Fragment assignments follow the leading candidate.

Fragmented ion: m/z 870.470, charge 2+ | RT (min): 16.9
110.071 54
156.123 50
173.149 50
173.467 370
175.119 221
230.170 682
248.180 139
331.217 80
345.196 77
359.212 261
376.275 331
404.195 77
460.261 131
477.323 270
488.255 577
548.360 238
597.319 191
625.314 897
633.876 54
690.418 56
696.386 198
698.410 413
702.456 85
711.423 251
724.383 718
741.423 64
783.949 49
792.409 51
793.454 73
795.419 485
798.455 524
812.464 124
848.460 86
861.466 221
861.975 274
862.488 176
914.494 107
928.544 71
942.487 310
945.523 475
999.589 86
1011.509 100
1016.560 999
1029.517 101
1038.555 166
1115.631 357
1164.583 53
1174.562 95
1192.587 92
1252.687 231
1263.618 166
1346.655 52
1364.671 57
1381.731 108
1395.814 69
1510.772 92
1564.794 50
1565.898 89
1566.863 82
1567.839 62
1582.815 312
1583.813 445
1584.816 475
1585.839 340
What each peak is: y1 +K(+229.16) at 376.275 | y2 +T at 477.323 | y3 +A at 548.360 | y4 +Y at 711.423 | y5 +S at 798.455 | y6 +F at 945.523 | y7 +A at 1016.560 | y8 +V at 1115.631 | y9 +H at 1252.687 | y10 +E at 1381.731 | b1 +(+229.16)-E at 359.212 | b2 +E at 488.255 | b3 +H at 625.314 | b4 +V at 724.383 | b5 +A at 795.419 | b6 +F at 942.487 | b7 +S at 1029.517 | b8 +Y at 1192.587 | b9 +A at 1263.618 | b10 +T at 1364.671 | b7-18 at 1011.509 | b8-18 at 1174.562 | b10-18 at 1346.655 | a1 at 331.217 | a2 at 460.261 | a3 at 597.319 | a4 at 696.386 | a6 at 914.494 | a8 at 1164.583 | precursor-18(2+) at 861.466 | immonium H at 110.071 | cleaved tag at 230.170 | precursor-18(2+) iso1 at 861.975
Putative peptide: (+229.16)-EEHVAFSYATK(+229.16)
Reliability: high, 99%
Modifications: a TMT 6/10/11-plex tag on the N-terminus and a TMT 6/10/11-plex tag on K11; Molecular formula: C74[13C]8H124N16[15N]2O23; Monoisotopic mass: 1738.9296 Da; Cleavages seen: 10 of 10; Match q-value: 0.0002; Order not shown by the fragments: none

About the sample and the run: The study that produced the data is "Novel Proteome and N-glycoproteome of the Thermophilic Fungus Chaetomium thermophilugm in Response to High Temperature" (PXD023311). The biological source of the sample is Thermochaetoides thermophila. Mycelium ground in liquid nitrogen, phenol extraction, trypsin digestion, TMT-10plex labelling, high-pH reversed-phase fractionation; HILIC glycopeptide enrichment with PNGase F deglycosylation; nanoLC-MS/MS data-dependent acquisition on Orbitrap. Experimental condition: strain: CGMCC 3.17990; material: mycelium; medium: CCM medium; time: 3 days growth; temperature: 30, 50 and 55 °C mixed in one TMT set; fraction: 15. Digested with trypsin. Measured on Q Exactive Plus (HCD).